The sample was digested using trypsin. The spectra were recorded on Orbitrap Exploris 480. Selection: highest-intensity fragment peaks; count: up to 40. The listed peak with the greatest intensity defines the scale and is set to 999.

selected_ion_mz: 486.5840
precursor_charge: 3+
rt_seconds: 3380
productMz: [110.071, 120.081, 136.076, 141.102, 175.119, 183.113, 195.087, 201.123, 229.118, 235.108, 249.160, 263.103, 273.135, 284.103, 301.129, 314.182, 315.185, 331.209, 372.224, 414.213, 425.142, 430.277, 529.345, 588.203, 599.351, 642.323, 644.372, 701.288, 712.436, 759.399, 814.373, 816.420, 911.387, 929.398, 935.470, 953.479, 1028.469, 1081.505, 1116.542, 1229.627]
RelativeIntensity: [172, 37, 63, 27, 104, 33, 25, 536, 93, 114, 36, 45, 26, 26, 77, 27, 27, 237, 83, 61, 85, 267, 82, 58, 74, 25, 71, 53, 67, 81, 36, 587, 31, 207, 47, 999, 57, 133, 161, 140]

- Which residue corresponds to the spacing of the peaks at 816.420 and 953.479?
  Gap 137.059: histidine (H), residue mass 137.059.

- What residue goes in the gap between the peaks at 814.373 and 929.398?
  The observed gap, 115.025, agrees with the residue mass of aspartate (D), 115.027.

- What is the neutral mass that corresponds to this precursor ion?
  Subtract 1.00728 from the m/z and multiply the result by 3: 1456.730 Da.

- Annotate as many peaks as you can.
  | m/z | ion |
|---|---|
| 175.119 | y1 +R |
| 331.209 | y3 +GV |
| 430.277 | y4 +V |
| 529.345 | y5 +V |
| 644.372 | y6 +D |
| 759.399 | y7 +D |
| 816.420 | y8 +G |
| 953.479 | y9 +H |
| 1116.542 | y10 +Y |
| 1229.627 | y11 +L |
| 229.118 | b2 +DL |
| 642.323 | b5 +LYH |
| 814.373 | b7 +GD |
| 929.398 | b8 +D |
| 1028.469 | b9 +V |
| 314.182 | y3-NH3 |
| 935.470 | y9-H2O |
| 911.387 | b8-H2O |
| 201.123 | a2 |
| 195.087 | int(HG) |
| 273.135 | int(YH-CO) |
| 301.129 | int(YH) |
| 414.213 | int(LYH) |
| 425.142 | int(HGDD) |
| 110.071 | immonium H |
| 136.076 | immonium Y |

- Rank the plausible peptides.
  1. DLLYHGDDVVGVR (near certain)

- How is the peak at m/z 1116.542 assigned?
  m/z 1116.542 is identified as y10, representing the last 10 residues (YHGDDVVGVR), charge 1+.

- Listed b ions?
  b2, b5, b7, b8 and b9.

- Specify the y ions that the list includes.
  y1, y3, y4, y5, y6, y7, y8, y9, y10 and y11.

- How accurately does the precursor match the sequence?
  The calculated m/z comes out at 486.5843, for an error of -0.6 ppm.